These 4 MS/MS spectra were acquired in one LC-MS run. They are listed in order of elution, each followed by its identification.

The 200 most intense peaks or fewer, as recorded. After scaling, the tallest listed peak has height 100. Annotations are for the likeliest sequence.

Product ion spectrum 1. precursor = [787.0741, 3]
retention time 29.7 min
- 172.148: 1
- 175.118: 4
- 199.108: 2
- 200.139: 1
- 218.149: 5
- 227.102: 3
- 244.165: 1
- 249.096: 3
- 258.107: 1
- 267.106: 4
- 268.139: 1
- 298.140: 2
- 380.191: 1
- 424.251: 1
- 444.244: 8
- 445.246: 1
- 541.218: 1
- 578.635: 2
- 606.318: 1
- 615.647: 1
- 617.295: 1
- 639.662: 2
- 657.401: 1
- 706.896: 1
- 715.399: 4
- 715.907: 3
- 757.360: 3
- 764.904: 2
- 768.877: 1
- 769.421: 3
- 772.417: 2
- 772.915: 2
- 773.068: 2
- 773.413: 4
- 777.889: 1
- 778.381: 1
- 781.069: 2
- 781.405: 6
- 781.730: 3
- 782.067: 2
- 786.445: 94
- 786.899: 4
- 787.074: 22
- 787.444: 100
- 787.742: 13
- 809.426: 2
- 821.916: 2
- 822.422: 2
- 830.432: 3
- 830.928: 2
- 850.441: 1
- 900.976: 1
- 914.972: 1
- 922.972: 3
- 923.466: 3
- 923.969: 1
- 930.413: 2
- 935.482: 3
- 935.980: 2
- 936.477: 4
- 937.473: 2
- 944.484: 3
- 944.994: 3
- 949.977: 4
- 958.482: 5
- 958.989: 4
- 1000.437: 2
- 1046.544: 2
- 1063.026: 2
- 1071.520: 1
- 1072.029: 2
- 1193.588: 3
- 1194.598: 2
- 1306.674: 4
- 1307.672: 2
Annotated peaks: prec+++ = 787.074 | y4+ = 444.244 | prec-NH3+++ = 781.405 | y2+ = 218.149 | b17++ = 958.482 | b12++ = 715.399 | b17++ iso1 = 958.989 | b17-NH3++ = 949.977 | b13++ iso1 = 773.413 | b14++ = 830.432 | b16++ iso1 = 923.466 | b16++ = 922.972 | b12++ iso1 = 715.907 | internal PE = 227.102 | b14-NH3++ = 821.916 | b14++ iso1 = 830.928 | b13++ = 772.915 | b19++ iso1 = 1072.029 | internal APE = 298.140 | b19-NH3++ = 1063.026 | b14-NH3++ iso1 = 822.422 | prec-H2O+++ = 781.069 | y19++ = 1046.544 | internal PE-CO = 199.108 | y9+ = 930.413 | b19++ = 1071.520 | y4+ iso1 = 445.246 | b16++ iso2 = 923.969 | b12-NH3++ = 706.896 | b15-NH3++ = 850.441 | b2+ = 268.139 | internal PQVV = 424.251 | y2-H2O+ = 200.139
Candidate sequences:
1) [Gln->pyro-Glu]-QRRPLRPQVVTDDDGQAPEAK (prob. 90%)
Molecular formula: C99H163N33O34; Matched intensity: 27%; From protein: Adipocyte plasma membrane-associated protein (APMAP, Q9HDC9)

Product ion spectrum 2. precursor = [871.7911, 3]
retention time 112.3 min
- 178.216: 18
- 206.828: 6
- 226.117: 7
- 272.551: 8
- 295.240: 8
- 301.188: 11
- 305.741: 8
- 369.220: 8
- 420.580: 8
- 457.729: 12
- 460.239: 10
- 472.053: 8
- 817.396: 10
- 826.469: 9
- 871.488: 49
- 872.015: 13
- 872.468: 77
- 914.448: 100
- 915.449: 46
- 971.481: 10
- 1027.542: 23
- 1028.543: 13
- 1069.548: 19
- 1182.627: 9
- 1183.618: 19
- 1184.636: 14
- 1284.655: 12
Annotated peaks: y8+ = 914.448 | y8+ iso1 = 915.449 | y9+ = 1027.542 | y11+ = 1183.618 | b11+ = 1069.548 | y9+ iso1 = 1028.543 | y8++ = 457.729 | y12+ = 1284.655 | b5+ = 460.239 | y7+ = 817.396 | b12+ = 1182.627 | y3+ = 369.220
Candidate sequences:
1) ASTSLKPPTADLFTGVLPNGYNPPR (prob. 90%)
Molecular formula: C118H185N31O36; Matched intensity: 53%; From protein: Lysosomal alpha-mannosidase (MAN2B1, O00754)

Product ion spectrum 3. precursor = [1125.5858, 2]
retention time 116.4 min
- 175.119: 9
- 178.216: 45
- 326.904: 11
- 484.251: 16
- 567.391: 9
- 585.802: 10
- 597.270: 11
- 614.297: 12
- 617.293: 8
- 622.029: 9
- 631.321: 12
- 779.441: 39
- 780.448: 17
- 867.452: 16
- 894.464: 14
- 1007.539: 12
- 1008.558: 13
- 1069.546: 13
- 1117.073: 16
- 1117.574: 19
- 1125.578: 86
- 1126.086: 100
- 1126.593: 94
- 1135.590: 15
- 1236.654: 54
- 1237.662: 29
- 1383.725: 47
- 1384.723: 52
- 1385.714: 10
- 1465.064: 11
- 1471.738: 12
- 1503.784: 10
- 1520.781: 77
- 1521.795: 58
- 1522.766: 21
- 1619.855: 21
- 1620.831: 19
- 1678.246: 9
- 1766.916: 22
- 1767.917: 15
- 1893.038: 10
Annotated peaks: prec++ iso1 = 1126.086 | prec++ iso2 = 1126.593 | prec++ = 1125.578 | y12+ = 1520.781 | y12+ iso1 = 1521.795 | y10+ = 1236.654 | y11+ iso1 = 1384.723 | y11+ = 1383.725 | y6+ = 779.441 | y10+ iso1 = 1237.662 | y14+ = 1766.916 | y13+ = 1619.855 | prec-NH3++ iso1 = 1117.574 | y6+ iso1 = 780.448 | b7+ = 867.452 | b4+ = 484.251 | prec-NH3++ = 1117.073 | y14+ iso1 = 1767.917 | y7+ = 894.464 | b5+ = 631.321 | y8+ = 1007.539 | b5-NH3+ = 614.297 | b12+ = 1471.738 | y1+ = 175.119
Candidate sequences:
1) LNQQFVHFTQLDLSYLQR (prob. 99%)
Molecular formula: C103H156N28O29; Matched intensity: 78%; From protein: Alpha-1,3-mannosyl-glycoprotein 2-beta-N-acetylglucosaminyltransferase (MGAT1, P26572)

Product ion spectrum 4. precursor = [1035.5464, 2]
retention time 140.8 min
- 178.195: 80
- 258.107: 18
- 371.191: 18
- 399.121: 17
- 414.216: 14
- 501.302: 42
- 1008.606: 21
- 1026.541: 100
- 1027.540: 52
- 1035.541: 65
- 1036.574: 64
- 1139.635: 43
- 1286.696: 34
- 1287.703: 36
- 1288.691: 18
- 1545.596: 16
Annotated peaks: y9+ = 1026.541 | prec++ = 1035.541 | y9+ iso1 = 1027.540 | y10+ = 1139.635 | y4+ = 501.302 | y11+ iso1 = 1287.703 | y11+ = 1286.696 | b4+ = 371.191 | b3+ = 258.107
Candidate sequences:
1) AEGLWNLFLPLEADPEKK (prob. 90%)
Molecular formula: C97H148N22O28; Matched intensity: 64%; From protein: Acyl-CoA dehydrogenase family member 10 (ACAD10, Q6JQN1)

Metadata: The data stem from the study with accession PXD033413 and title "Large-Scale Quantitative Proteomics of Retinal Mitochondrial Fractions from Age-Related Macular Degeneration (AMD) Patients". The sample was sourced from Homo sapiens. Label-free quantitative proteomics of organelle (mitochondria)-enriched fractions of retinal pigment epithelium from human donor eyes, comparing donors without AMD (Minnesota Grading System stage 1) with donors with early AMD (stage 2). The aim is to find dysregulation of the RPE mitochondrial proteome during the transition from healthy aging to early AMD. Sample details: material: retinal pigment epithelium, organelle-enriched fraction; clinical group: no AMD (Minnesota Grading System stage 1). Protease for the digest: trypsin. Measured on Orbitrap Fusion Lumos.